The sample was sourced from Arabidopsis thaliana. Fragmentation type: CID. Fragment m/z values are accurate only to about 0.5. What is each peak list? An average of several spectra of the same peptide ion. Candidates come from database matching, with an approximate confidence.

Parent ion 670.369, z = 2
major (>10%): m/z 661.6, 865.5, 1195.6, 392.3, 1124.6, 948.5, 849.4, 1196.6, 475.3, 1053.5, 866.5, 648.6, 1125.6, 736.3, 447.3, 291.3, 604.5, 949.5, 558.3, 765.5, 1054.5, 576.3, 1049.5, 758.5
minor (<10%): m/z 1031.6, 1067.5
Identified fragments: y1 = 291.3, y2 = 392.3, y4 = 604.5, y6 = 865.5, y8 = 1053.5, y9 = 1124.6, b4 = 475.3, b5 = 576.3, b6 = 736.3, b7 = 849.4, b8 = 948.5, b9 = 1049.5, b5-H2O = 558.3, b9-H2O = 1031.6, a4 = 447.3, prec-H2O^2 = 661.6, y6+i = 866.5, b8+i = 949.5, y8+i = 1054.5, y9+i = 1125.6
ID: (+144.10)-AAGMTC(+57.02)IVTK(+144.10)
Est. probability: 0.99
Runners-up: none
Formula: C51[13C]6H102N14[15N]2O16S2; Matched intensity: 81%; Cleavages seen: 8 of 9; Species: Arabidopsis thaliana